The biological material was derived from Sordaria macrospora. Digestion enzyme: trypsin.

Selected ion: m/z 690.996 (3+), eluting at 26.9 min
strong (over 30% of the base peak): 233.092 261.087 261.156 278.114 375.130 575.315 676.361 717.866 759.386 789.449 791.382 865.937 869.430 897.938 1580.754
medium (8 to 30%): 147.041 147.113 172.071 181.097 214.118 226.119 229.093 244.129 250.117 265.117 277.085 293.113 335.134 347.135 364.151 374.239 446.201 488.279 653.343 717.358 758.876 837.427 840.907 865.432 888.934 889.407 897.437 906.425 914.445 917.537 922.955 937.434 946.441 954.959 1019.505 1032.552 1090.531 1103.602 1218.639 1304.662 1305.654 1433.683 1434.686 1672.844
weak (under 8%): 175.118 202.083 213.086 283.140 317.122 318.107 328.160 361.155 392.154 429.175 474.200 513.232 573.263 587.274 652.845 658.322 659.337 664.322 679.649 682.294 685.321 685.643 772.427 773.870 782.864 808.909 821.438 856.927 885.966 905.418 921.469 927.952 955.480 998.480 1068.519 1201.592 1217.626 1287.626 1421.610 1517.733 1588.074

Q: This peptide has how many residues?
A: 19 residues in total.

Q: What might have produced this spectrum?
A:
#1 YNGGVM[+15.9949]ESNADKITSNLNK	confident

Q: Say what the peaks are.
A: y1 (147.113), int. GGV (214.118), int. NGG (229.093), y2-NH3 (244.129), a2 (250.117), b2-NH3 (261.087), y2 (261.156), b2 (278.114), b3-H2O (317.122), b3-NH3 (318.107), int. NGGV (328.160), b3 (335.134), int. GGVM[+15.9949] (361.155), y3 (374.239), b4-NH3 (375.130), b4 (392.154), b5-NH3 (474.200), y4 (488.279), y5 (575.315), y12²⁺ (652.845), y6-NH3 (659.337), y6 (676.361), precursor-NH3³⁺ (685.321), y13²⁺ (717.358), y7-NH3 (772.427), y7 (789.449), y17-CH4SO²⁺ (865.432), y17-NH3²⁺ (888.934), y17²⁺ (897.437), y8 (917.537), y9 (1032.552), y10 (1103.602), y11 (1217.626), y12 (1304.662), y14 (1580.754), y16-CH4SO (1672.844)

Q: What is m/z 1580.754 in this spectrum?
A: For m/z 1580.754, the assignment is y14: the last 14 residues (MESNADKITSNLNK), charge 1+.

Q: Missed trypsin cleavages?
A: 1 missed: after K12.